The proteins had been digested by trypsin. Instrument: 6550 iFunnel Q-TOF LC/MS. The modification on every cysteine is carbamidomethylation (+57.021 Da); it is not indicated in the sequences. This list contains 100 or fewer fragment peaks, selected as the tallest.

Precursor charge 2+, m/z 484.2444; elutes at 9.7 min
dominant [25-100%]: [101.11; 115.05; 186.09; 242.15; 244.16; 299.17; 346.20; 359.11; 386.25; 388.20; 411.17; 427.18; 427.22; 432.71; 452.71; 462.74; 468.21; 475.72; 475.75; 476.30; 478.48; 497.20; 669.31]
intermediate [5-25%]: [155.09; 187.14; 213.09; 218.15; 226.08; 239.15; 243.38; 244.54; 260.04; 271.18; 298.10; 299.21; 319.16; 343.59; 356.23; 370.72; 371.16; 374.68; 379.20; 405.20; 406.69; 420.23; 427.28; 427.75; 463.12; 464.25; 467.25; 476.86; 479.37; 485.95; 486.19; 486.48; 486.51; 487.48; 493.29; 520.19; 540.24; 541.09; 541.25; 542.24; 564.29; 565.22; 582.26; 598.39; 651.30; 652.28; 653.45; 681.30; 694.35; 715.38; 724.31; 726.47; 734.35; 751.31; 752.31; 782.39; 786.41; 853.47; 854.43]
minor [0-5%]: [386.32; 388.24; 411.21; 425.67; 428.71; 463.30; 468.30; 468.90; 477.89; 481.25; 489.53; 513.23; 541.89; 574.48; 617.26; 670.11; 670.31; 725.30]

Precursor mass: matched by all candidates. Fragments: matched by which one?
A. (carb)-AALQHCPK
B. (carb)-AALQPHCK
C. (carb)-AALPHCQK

(carb)-AALQHCPK (A).

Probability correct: 90%
Peak labels:
- Imm-K, 101.11
- b1, 115.05
- b2, 186.09
- y2, 244.16
- a3, 271.18
- b3, 299.17
- int LQH, 379.20
- y7 2+, 427.22
- precursor-NH3 2+, 475.72
- y4, 541.25
- b5, 564.29
- y5-NH3, 652.28
- y5, 669.31
- b6, 724.31
- y6, 782.39